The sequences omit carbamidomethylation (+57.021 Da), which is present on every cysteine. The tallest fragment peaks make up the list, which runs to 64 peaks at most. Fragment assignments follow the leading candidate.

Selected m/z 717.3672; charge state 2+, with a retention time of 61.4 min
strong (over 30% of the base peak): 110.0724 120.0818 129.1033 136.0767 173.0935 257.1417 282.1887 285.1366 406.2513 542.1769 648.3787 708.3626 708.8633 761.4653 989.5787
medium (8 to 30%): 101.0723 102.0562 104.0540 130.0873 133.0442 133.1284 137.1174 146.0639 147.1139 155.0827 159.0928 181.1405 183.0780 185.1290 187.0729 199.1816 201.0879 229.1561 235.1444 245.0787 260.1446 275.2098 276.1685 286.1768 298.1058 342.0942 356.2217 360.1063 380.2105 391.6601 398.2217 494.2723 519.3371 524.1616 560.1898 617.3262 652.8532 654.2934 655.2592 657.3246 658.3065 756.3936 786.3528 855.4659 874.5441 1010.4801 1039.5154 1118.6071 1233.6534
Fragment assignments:
147.1139 y1
275.2098 y2
406.2513 y3
519.3371 y4
648.3787 y5
761.4653 y6
874.5441 y7
989.5787 y8
1118.6071 y9
1233.6534 y10
617.3262 y10²⁺
652.8532 y11²⁺
201.0879 b2
560.1898 b5
786.3528 b7
129.1033 y1-H2O
130.0873 y1-NH3
183.0780 b2-H2O
298.1058 b3-H2O
542.1769 b5-H2O
655.2592 b6-H2O
1010.4801 b9-H2O
102.0562 a1
173.0935 a2
708.3626 parent-H2O²⁺
708.8633 parent-NH3²⁺
187.0729 internal-AD
245.0787 internal-DE
260.1446 internal-MK
342.0942 internal-DED-H2O
356.2217 internal-LLE
360.1063 internal-DED
104.0540 immonium M
Best candidate: EADEDLLEIMKK
Reliability: secure, 99%
Modified residues: none
Chemical formula: C61H104N14O23S
Precursor error: +5.5 ppm
Backbone bonds with an ion: 11 of 11
Neutral mass: 1432.720 Da

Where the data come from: Sample species: Homo sapiens. Sample details: extract: whole proteome; method: triplex SILAC (light/medium/heavy), basic reversed-phase fractionation, Q Exactive; silac mix: light DMSO, medium lenalidomide 1 uM, heavy lenalidomide 10 uM; fraction: 18. For digestion, trypsin was used. Fragmentation technique: HCD.